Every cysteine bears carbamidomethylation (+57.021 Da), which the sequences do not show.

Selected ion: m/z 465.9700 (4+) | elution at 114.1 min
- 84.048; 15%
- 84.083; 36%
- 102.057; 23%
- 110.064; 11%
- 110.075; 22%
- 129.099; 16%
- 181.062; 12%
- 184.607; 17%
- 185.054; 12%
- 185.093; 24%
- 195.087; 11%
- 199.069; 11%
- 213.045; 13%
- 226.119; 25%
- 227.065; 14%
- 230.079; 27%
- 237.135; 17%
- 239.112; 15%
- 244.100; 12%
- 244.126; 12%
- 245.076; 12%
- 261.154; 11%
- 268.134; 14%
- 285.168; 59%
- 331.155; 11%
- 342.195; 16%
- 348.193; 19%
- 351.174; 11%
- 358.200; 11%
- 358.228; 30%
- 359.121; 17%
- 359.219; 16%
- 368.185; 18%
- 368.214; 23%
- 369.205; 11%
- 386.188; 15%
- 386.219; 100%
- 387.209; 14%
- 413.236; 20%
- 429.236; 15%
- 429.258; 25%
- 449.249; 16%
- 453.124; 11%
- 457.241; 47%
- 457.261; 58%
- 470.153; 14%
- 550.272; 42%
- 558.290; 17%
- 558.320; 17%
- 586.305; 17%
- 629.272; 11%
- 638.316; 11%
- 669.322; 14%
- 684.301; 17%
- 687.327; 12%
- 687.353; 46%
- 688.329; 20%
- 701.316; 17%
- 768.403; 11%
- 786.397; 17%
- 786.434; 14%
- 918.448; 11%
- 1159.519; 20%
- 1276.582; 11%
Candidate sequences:
  RQTAEDNEMVHTTSNK | 99%
Modified residues: none | Chemical formula: C73H121N25O30S | Monoisotopic mass: 1859.8432 Da | Share of listed intensity explained: 68% | Cleavages seen: 11 of 15 | Order not fixed by the main ion series: R1-Q2, N7-M9, N15-K16
Ion assignments: 386.219 = b3, 285.168 = b2, 457.261 = b4, 687.353 = y6, 550.272 = y5, 84.083 = K-NH3 immonium, 358.228 = a3, 230.079 = int(DN), 429.258 = a4, 185.093 = b3-NH3²⁺, 368.214 = b3-H2O, 102.057 = E immonium, 110.075 = H immonium, 348.193 = y3, 368.185 = int(MVH), 237.135 = int(VH), 701.316 = b6, 684.301 = b6-NH3, 359.121 = int(EDN), 586.305 = b5, 184.607 = b3-H2O²⁺, 786.397 = y7, 449.249 = y4, 84.048 = E-H2O immonium, 239.112 = int(HT), 227.065 = int(ED-H2O), 268.134 = b2-NH3, 669.322 = y6-H2O, 245.076 = int(ED), 244.126 = y2-NH3, 244.100 = int(NE), 638.316 = y11²⁺, 629.272 = y11-H2O²⁺, 261.154 = y2, 331.155 = y3-NH3, 768.403 = y7-H2O, 351.174 = b6²⁺, 369.205 = b3-NH3

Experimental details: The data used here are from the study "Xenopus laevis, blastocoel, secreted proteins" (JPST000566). Species of origin: Xenopus laevis. The peptides come from proteins digested with trypsin.